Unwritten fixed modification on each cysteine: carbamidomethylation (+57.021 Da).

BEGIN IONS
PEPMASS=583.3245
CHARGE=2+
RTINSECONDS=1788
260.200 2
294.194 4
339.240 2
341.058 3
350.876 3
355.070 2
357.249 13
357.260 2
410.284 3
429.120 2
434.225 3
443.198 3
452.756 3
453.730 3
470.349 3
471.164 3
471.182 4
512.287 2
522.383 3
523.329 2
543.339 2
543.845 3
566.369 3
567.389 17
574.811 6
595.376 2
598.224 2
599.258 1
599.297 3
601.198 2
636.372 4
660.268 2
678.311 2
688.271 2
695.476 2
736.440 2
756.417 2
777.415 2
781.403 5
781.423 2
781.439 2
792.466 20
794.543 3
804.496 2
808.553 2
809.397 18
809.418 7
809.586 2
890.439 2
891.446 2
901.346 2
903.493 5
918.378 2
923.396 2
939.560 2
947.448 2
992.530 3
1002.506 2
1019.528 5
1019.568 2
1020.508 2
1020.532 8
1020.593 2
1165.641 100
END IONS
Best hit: Y[Phospho]NLKPIPLK
P(correct): 99%
Mods: phosphorylation on Y1
Molecular formula: C53H89N12O15P
Calculated monoisotopic mass: 1164.6308 Da
Explained intensity: 56%
Bond coverage: 6 of 8
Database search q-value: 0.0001
Protein: Serine/threonine-protein phosphatase 1 regulatory subunit 10 (PPP1R10, Q96QC0)
Location: 236-244
Order taken from the database: Y1-N2, P5-I6
Fragment assignments: {"260.20": "y2", "357.25": "y3", "567.39": "y5", "695.48": "y6", "808.55": "y7", "471.16": "b3", "599.26": "b4", "809.40": "b6", "453.73": "b7²⁺", "1019.53": "b8", "339.24": "y3-H2O", "341.06": "b2-NH3", "678.31": "b5-H2O", "1002.51": "b8-NH3", "781.40": "a6", "574.81": "p-NH3²⁺", "1165.64": "p"}

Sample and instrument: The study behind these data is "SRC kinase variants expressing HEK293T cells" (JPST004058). The sample analysed here came from Homo sapiens. Sample conditions: strain: HEK293T; material: cell lysate; extract: TiO2 phosphopeptide enrichment. Protease: trypsin.